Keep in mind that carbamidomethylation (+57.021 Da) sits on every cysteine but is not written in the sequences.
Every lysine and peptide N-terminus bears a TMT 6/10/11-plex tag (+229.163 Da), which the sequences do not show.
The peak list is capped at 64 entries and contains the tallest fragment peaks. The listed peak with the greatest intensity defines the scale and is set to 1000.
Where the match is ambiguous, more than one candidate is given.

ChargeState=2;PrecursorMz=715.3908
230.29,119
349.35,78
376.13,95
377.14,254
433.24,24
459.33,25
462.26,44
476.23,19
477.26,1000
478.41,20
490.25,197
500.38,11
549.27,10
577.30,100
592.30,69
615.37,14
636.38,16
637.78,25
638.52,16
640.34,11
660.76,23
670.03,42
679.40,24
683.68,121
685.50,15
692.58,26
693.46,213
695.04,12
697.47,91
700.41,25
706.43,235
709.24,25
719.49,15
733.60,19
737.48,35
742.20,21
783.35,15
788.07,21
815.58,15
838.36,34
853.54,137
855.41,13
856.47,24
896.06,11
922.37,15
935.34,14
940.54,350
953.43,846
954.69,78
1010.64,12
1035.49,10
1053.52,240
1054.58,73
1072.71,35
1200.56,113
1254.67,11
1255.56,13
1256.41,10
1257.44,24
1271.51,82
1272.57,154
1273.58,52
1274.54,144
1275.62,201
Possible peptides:
#1 FLSCTDTK (very strong)
Mods: only the fixed ones
Theoretical neutral mass: 1428.7688 Da
Error: -1.3 ppm
Explained intensity: 68%
Bonds covered: 7 of 7
Protein: Pre-rRNA-processing protein IPI3 (IPI3, P53877)
Protein's organism: Saccharomyces cerevisiae
Observed mass: 1428.767 Da
Residues the ladder does not order: none
Matched peaks: a1+ (349.35), y1+ (376.13), b1+ (377.14), y2-H2O+ (459.33), a2+ (462.26), y2+ (477.26), y2+ isotope (478.41), b2+ (490.25), b3+ (577.30), y3+ (592.30), y4+ (693.46), p-H2O++ (706.43), b4+ (737.48), b5+ (838.36), y5+ (853.54), y6+ (940.54), b6+ (953.43), y7+ (1053.52)

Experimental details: The material is from Saccharomyces cerevisiae. Recorded for this sample: run type: fraction series; method: TMT 2-plex, multinotch SPS-MS3, Orbitrap Fusion; fraction: super-fraction 10. MS2 resolution: low (0.5 m/z tolerance).